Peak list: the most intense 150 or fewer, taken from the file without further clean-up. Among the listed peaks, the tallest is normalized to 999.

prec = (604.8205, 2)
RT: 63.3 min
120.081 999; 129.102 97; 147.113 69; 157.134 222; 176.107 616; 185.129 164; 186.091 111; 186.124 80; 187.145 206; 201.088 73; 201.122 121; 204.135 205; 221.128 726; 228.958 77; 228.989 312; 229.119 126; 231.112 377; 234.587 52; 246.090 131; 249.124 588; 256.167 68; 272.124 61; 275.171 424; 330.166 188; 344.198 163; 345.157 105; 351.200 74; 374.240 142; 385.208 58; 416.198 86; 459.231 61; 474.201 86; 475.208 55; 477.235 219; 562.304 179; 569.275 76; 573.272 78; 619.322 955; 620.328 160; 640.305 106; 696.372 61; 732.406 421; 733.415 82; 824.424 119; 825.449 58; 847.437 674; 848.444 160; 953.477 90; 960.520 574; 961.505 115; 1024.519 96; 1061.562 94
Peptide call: FTLDIGGMVAGK (confidence 99%)
Mods: none | Theoretical neutral mass: 1207.6271 Da | Intensity explained: 72% | Backbone bonds with an ion: 10 of 11 | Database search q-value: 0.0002 | Neutral mass: 1207.626 Da
Peak identities:
mz,ion
120.081,immonium F
129.102,y1-H2O
147.113,y1
186.124,y2-H2O
201.122,int(LD-CO)
204.135,y2
221.128,a2
229.119,int(LD)
231.112,b2-H2O
246.090,int(GGM)
249.124,b2
275.171,y3
330.166,int(TLD)
344.198,b3-H2O
345.157,int(GGMV)
374.240,y4
477.235,b4
562.304,y6
619.322,y7
620.328,y7 iso1
732.406,y8
733.415,y8 iso1
847.437,y9
848.444,y9 iso1
960.520,y10
1061.562,y11

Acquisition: Recorded for this sample: organism: Metallosphaera javensis; material: whole cells; treatment: none (host monoculture). The digestion used trypsin. Recorded with HCD fragmentation (instrument: Orbitrap Exploris 480).